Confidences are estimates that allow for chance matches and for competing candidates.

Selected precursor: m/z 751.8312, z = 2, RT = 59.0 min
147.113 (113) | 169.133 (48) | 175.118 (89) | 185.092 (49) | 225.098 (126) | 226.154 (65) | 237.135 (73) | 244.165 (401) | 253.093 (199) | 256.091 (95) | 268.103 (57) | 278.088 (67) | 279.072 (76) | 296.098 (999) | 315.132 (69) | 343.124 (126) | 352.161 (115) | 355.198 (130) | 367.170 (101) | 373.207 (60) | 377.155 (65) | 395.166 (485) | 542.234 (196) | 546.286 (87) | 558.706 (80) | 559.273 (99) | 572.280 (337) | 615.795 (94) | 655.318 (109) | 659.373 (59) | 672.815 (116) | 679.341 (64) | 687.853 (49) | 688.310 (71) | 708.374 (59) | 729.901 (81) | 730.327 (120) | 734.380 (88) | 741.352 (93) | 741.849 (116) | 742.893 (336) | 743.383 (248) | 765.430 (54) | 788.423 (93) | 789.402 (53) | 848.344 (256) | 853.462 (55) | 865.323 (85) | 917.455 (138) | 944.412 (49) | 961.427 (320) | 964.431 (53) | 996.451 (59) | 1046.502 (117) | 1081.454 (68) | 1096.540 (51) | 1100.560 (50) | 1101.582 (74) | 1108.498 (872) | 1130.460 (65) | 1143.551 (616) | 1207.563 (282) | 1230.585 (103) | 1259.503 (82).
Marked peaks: 147.113 y1+, 226.154 y2-H2O+, 237.135 HV internal, 244.165 y2+, 268.103 a2+, 278.088 b2-H2O+, 296.098 b2+, 355.198 y3-H2O+, 367.170 a3+, 373.207 y3+, 377.155 b3-H2O+, 395.166 b3+, 542.234 b4+, 559.273 y5+, 655.318 b5+, 672.815 y11++, 688.310 y6+, 848.344 y7+, 961.427 y8+, 1108.498 y9+, 1130.460 b9+, 1207.563 y10+, 1259.503 b10+
Best hit: (+43.01)-DHVFLC(+57.02)EGEEPK - firm, 99%
Mods: carbamylation on the N-terminus and carbamidomethylation on C6 | Formula: C64H95N17O23S | Precursor mass error: -1.9 ppm | Cleavages seen: 10 of 11 | Measured neutral mass: 1501.648 Da

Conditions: This one is from Homo sapiens. Experimental condition: strain: NB4; material: cells; medium: RPMI-1640; method: label-free nanoLC-MS/MS, Q Exactive, Top10 HCD. The sample was digested using trypsin. Which fragmentation method? HCD.